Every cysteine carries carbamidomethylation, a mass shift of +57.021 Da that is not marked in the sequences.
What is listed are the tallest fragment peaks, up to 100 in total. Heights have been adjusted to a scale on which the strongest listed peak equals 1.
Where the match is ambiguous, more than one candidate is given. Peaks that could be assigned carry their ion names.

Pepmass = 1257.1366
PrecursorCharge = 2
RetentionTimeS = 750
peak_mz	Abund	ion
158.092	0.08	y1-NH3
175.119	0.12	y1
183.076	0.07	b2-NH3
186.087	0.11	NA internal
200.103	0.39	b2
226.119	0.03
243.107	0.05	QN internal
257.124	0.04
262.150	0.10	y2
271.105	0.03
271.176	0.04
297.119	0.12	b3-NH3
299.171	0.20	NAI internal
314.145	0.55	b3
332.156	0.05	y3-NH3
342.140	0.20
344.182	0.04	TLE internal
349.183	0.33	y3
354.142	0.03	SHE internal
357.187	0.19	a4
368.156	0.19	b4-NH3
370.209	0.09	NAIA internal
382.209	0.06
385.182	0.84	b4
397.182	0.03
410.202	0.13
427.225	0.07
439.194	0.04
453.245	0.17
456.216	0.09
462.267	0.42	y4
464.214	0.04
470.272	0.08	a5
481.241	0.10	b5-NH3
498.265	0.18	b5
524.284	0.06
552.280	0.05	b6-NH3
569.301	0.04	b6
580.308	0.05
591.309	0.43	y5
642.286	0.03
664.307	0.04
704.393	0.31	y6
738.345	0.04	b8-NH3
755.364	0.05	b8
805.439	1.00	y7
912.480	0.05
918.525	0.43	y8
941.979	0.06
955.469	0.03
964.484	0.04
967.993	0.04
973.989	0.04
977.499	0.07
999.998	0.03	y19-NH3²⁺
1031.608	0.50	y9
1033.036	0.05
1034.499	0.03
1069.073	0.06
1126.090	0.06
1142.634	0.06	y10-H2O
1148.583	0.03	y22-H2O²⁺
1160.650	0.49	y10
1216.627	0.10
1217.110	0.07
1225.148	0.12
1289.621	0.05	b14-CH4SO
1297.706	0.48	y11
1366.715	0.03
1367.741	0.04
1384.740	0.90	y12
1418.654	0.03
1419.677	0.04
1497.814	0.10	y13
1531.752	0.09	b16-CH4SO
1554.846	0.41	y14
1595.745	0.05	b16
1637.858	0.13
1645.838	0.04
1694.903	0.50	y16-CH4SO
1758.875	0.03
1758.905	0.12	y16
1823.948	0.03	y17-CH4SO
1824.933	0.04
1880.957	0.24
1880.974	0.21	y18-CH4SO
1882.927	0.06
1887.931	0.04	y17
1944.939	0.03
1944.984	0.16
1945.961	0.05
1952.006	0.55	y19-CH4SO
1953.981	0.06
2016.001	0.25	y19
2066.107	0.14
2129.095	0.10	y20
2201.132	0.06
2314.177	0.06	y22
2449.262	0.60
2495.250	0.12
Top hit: AQNAIAGEGM(ox)GISHELITLEISSR, 99%
PTMs: oxidation on M10; Molecular formula: C105H177N31O38S; Explained intensity: 75%; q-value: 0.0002; Residues whose order the peaks leave open: A1-Q2, G9-M10

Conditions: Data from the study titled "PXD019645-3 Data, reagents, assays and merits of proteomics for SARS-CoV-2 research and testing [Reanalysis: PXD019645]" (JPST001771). Sample details: material: cells. enzyme=trypsin. Spectra from Orbitrap Fusion Lumos.